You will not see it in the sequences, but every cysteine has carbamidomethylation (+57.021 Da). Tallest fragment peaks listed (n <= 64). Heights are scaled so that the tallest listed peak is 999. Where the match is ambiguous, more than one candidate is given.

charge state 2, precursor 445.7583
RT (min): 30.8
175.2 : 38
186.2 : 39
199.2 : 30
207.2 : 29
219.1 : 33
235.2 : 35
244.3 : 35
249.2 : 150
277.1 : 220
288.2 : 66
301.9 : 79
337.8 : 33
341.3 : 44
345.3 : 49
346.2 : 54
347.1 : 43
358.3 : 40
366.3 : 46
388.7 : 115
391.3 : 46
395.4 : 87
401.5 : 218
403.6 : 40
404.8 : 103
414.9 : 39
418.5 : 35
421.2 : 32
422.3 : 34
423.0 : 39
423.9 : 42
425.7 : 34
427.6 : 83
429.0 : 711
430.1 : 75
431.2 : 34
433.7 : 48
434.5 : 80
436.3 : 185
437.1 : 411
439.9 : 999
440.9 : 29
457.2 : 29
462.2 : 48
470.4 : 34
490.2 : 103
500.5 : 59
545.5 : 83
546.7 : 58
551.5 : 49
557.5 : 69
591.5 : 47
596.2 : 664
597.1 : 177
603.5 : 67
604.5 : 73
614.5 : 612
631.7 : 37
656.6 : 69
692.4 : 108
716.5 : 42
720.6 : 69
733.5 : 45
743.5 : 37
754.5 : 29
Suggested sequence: FENVILR
Certainty: 99%
Modified residues: none
Monoisotopic mass: 889.5022 Da
Bond coverage: 6 of 6
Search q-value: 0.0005
Observed mass: 889.502 Da
Order taken from the database: none
Peak assignments: 175.2 y1; 249.2 a2; 277.1 b2; 288.2 y2; 391.3 b3; 401.5 y3; 437.1 prec-H2O²⁺; 490.2 b4; 500.5 y4; 614.5 y5; 716.5 b6; 743.5 y6

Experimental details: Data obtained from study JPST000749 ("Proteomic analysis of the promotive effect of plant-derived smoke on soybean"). Sample details: organism: Glycine max (soybean). The protease here was trypsin. Acquired on LTQ Orbitrap. Fragments were measured at unit resolution, so match them within 0.5 m/z.